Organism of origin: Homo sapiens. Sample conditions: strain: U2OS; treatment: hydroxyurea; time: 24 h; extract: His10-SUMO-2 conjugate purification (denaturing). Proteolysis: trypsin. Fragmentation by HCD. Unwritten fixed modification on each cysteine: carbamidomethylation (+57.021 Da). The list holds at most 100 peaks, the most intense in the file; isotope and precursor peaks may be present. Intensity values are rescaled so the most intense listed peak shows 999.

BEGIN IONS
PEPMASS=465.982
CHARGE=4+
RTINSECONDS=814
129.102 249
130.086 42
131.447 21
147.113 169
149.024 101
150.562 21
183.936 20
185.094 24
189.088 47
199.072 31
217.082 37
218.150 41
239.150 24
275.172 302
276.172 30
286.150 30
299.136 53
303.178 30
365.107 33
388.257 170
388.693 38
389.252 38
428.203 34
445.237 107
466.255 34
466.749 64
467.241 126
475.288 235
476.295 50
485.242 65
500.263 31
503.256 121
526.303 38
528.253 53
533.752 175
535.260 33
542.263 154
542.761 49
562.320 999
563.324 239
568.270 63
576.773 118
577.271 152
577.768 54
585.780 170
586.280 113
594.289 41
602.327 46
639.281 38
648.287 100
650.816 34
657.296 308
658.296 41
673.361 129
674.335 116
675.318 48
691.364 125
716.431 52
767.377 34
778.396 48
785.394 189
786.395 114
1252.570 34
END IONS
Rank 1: ERNQEKPSNSESSLGAK
Confidence: 0.99
PTMs: none; Share of listed intensity explained: 77%; Protein: Nuclear speckle splicing regulatory protein 1 (NSRP1, Q9H0G5); Organism: Homo sapiens; Neutral mass: 1859.899 Da; Residues whose order the peaks leave open: E1-R2, N3-Q4, P7-S8
Peaks accounted for:
- y1-H2O, 129.102
- y1-NH3, 130.086
- y1, 147.113
- internal-PS, 185.094
- internal-SE-CO, 189.088
- internal-SE-H2O, 199.072
- internal-SE, 217.082
- y2, 218.150
- y3, 275.172
- y3+i, 276.172
- b2, 286.150
- internal-PSN, 299.136
- y4, 388.257
- y5, 475.288
- y5+i, 476.295
- b8²⁺, 485.242
- b4, 528.253
- b9-NH3²⁺, 533.752
- b9²⁺, 542.263
- b9²⁺+i, 542.761
- y6, 562.320
- y6+i, 563.324
- b10-H2O²⁺, 576.773
- b10-NH3²⁺, 577.271
- b10-NH3²⁺+i, 577.768
- b10²⁺, 585.780
- b10²⁺+i, 586.280
- b5-H2O, 639.281
- b5, 657.296
- b5+i, 658.296
- y7-NH3, 674.335
- y7, 691.364
- b6-H2O, 767.377
- y8, 778.396
- b6, 785.394
- b6+i, 786.395